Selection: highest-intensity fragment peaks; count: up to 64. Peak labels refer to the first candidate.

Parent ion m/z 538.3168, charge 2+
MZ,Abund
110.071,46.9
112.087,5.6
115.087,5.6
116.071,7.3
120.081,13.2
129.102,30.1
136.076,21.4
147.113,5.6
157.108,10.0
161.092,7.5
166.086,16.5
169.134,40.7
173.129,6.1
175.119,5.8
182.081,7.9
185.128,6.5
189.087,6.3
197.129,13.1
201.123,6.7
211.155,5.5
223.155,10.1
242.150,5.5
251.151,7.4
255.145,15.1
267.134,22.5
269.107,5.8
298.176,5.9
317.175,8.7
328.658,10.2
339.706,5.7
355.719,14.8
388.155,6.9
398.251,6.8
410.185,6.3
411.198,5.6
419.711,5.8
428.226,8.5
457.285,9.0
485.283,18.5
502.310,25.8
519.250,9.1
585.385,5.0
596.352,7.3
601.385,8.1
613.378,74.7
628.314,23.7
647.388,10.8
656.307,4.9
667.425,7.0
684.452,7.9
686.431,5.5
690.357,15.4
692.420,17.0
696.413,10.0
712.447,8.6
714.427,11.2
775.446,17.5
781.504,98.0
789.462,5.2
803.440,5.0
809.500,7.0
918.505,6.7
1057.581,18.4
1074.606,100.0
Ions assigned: 112.087 = Imm-R-NH3, 120.081 = Imm-F, 166.086 = y1, 267.134 = y2, 298.176 = int(PVT), 355.719 = b6^2, 398.251 = b3, 457.285 = a4, 485.283 = b4, 585.385 = a5, 596.352 = b5-NH3, 613.378 = b5, 692.420 = b6-H2O, 781.504 = a7, 809.500 = b7
Likeliest peptide: RQLSKPVTF
How sure: very strong
Molecular formula: C49H82N14O13; Calculated mass: 1074.6186 Da; Precursor mass error: +0.4 ppm; Intensity explained: 34%; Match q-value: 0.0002; Protein: Cytochrome P450 4B1 (CYP4B1, P13584); Protein positions: 385-393; Organism: Homo sapiens
Probably co-isolated: RVGDVYIPR [z=2] - 175.119 = y1, 428.226 = b4, 647.388 = y5, 690.357 = b6, 803.440 = b7, 918.505 = y8

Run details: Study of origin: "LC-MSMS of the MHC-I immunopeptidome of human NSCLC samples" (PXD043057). Sample: Homo sapiens. Sample details: material: lung tumor tissue; clinical group: non-small cell lung carcinoma; extract: MHC class I immunoprecipitation (W6/32), eluted peptides. The workflow contained no protease digestion step. Instrument for these spectra: orbitrap.